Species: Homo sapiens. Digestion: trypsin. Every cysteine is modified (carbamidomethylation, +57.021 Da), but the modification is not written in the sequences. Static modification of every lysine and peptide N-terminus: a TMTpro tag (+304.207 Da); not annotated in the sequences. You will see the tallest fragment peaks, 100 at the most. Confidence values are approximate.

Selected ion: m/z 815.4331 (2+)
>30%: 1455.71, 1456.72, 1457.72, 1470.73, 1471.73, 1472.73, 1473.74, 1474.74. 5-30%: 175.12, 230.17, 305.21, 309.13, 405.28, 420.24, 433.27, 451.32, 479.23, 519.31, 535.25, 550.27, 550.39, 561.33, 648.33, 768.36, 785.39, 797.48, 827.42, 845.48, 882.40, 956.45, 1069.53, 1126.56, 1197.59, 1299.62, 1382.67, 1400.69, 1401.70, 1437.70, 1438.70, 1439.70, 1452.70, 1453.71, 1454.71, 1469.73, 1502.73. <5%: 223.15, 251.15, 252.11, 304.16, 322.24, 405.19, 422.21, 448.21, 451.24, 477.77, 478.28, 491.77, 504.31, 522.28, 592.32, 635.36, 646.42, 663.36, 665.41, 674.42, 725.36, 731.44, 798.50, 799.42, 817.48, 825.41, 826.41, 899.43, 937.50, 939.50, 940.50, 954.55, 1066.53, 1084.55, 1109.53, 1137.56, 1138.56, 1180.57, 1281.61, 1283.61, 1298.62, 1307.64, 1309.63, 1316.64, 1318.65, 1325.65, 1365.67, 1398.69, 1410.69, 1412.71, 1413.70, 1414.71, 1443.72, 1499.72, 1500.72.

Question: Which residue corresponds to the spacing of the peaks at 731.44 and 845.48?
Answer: A gap of 114.04 fits asparagine (N), residue mass 114.04.

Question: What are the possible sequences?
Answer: QAGLGNHLSGSER
Certainty: 0.99

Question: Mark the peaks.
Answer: y1 at 175.12, y2 at 304.16, tag ion at 305.21, a1 at 405.28, b1 at 433.27, y4 at 448.21, b7++ at 491.77, b2 at 504.31, y5 at 535.25, b3 at 561.33, a4 at 646.42, y6 at 648.33, b4 at 674.42, b5 at 731.44, y7-NH3 at 768.36, y7 at 785.39, a6 at 817.48, b6 at 845.48, y8-NH3 at 882.40, y8 at 899.43, y9 at 956.45, y10 at 1069.53, y11-NH3 at 1109.53, y11 at 1126.56, y12-NH3 at 1180.57, y12 at 1197.59